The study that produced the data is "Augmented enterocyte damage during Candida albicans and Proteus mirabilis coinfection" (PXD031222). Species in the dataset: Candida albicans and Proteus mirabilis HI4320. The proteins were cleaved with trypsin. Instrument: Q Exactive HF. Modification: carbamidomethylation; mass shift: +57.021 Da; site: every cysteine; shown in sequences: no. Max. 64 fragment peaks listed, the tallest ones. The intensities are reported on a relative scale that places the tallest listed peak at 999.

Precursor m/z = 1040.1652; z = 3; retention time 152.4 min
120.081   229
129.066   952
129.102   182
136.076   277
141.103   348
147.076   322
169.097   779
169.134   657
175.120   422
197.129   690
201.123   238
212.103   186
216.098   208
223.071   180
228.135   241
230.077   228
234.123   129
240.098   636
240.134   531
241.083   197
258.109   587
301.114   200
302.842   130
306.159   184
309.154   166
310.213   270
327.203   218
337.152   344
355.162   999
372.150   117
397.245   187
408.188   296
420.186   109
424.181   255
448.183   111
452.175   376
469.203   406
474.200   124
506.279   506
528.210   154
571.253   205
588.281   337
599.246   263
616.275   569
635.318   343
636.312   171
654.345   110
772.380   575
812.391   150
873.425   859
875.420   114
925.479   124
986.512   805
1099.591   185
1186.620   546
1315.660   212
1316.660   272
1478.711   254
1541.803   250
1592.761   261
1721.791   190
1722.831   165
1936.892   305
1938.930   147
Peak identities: [(355.162, "b3"), (873.425, "y7"), (986.512, "y8"), (169.097, "internal-PA"), (197.129, "internal-PV"), (169.134, "internal-PV-CO"), (240.098, "b2-H2O"), (258.109, "b2"), (772.380, "y6"), (616.275, "internal-PAADNF"), (1186.620, "y10"), (240.134, "internal-PAA"), (506.279, "y4"), (175.120, "y1"), (469.203, "internal-PAADN"), (141.103, "internal-PA-CO"), (337.152, "b3-H2O"), (635.318, "y5"), (1936.892, "y16"), (408.188, "b4-H2O"), (136.076, "imm Y"), (1316.660, "y11 isotope"), (310.213, "internal-PVI"), (1592.761, "y13"), (1478.711, "y12"), (201.123, "internal-IS"), (120.081, "imm F"), (230.077, "internal-DN"), (1315.660, "y11"), (216.098, "internal-SQ"), (301.114, "internal-ADN"), (241.083, "b2-NH3"), (1721.791, "y14"), (397.245, "internal-PVIS"), (1099.591, "y9"), (306.159, "y2"), (309.154, "y5-H2O++"), (474.200, "internal-DNFP"), (372.150, "internal-QEN"), (448.183, "internal-ADNF"), (654.345, "internal-PVISQE")]
Candidates:
- EQPAADNFPVISQENYESILTHESLMR - 99%
Formula: C135H208N36O47S
Share of listed intensity explained: 74%
Cleavages seen: 16 of 26
Observed mass: 3117.474 Da
Residues whose order the peaks leave open: E1-Q2, A4-I11, S12-Q13, S24-L25